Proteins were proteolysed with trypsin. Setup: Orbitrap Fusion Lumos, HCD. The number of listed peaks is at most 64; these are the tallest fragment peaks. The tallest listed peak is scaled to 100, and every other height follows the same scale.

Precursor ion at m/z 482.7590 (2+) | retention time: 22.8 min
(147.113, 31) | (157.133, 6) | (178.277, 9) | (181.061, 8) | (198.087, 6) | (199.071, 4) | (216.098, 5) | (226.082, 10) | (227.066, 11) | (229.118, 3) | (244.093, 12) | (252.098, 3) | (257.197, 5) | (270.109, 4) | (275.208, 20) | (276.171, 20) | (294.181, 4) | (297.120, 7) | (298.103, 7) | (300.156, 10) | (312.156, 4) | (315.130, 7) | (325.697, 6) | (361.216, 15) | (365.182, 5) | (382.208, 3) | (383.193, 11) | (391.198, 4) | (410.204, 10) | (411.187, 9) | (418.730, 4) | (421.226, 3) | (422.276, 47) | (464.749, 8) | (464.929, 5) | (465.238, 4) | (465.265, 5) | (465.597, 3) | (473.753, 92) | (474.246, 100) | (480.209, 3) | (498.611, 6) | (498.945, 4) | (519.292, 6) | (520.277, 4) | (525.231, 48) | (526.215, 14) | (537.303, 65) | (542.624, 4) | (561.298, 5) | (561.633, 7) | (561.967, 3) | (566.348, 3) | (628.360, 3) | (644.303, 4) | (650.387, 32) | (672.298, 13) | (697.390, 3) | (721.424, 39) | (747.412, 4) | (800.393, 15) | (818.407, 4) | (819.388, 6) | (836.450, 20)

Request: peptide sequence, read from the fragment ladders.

The neutral mass of the precursor (m/z 482.7590, 2+) is 963.503 Da.

Reading from the C-terminal end, the y series starts at water plus a proton (19.018):
y1 147.113: +128.095 = K
y2 275.208: +128.095 = K
y3 422.276: +147.068 = F
y4 537.303: +115.027 = D
y5 650.387: +113.084 = L/I
y6 721.424: +71.037 = A
y7 836.450: +115.026 = D
Mass difference, last y ion to MH+: 128.06 = Q

The b ions, taken from the N-terminus, build up from a proton (1.007):
b2 244.093: +243.086 = possibly D + Q, or E + N, or G + W
b3 315.130: +71.037 = A
b ion 818.407: +503.277 = an unread stretch
What remains between the final b ion and the whole peptide (MH+, less water)? 128.09 = K

The match is the peptide QDALDFKK. Its calculated mass is 963.503 Da. The mass differences alone cannot distinguish L from I.

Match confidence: confident, 99%
Peak identities:
147.113	y1
216.098	a2
226.082	b2-H2O
227.066	b2-NH3
229.118	int LD
244.093	b2
257.197	y2-H2O
275.208	y2
276.171	int FK
297.120	b3-H2O
298.103	b3-NH3
300.156	int DAL
315.130	b3
325.697	y5²⁺
361.216	y6²⁺
391.198	int DFK
410.204	b4-H2O
411.187	b4-NH3
418.730	y7²⁺
422.276	y3
473.753	p-H2O²⁺
474.246	p-NH3²⁺
519.292	y4-H2O
520.277	y4-NH3
525.231	b5-H2O
526.215	b5-NH3
537.303	y4
650.387	y5
672.298	b6-H2O
721.424	y6
800.393	b7-H2O
818.407	b7
836.450	y7